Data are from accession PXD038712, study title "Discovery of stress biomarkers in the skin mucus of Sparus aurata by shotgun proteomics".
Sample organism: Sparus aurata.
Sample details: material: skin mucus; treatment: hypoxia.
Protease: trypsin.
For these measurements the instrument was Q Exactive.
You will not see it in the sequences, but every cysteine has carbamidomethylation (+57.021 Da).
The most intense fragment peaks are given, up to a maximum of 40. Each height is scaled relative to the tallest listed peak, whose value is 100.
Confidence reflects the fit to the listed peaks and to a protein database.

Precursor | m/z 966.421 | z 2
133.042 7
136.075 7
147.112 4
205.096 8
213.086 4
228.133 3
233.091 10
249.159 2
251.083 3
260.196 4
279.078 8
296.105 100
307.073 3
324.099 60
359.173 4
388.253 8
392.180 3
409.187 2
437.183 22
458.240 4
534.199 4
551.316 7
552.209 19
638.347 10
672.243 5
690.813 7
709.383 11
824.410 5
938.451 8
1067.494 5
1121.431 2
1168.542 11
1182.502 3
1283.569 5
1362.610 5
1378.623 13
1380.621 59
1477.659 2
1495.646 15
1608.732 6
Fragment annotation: 133.042 (a1), 136.075 (Imm-Y), 147.112 (y1), 213.086 (internal DP), 260.196 (y2), 296.105 (a2), 324.099 (b2), 388.253 (y4), 392.180 (internal YLD), 409.187 (a3), 437.183 (b3), 534.199 (b4-H2O), 551.316 (y5), 552.209 (b4), 638.347 (y6), 672.243 (internal PDTEND), 690.813 (y13^2), 709.383 (y7), 824.410 (y8), 938.451 (y9), 1067.494 (y10), 1168.542 (y11), 1283.569 (y12), 1362.610 (y13-H2O), 1380.621 (y13), 1495.646 (y14), 1608.732 (y15)
Putative peptide: CYLDPDTENDASYGALK
Chance of being right: 0.99
Matched intensity: 86% | Source protein: Desmoplakin b (LOC115591463, A0A671W225) | Location: 2630-2646 | Species: Sparus aurata | Neutral mass: 1930.827 Da | Residues the ladder does not order: C1-Y2, G14-A15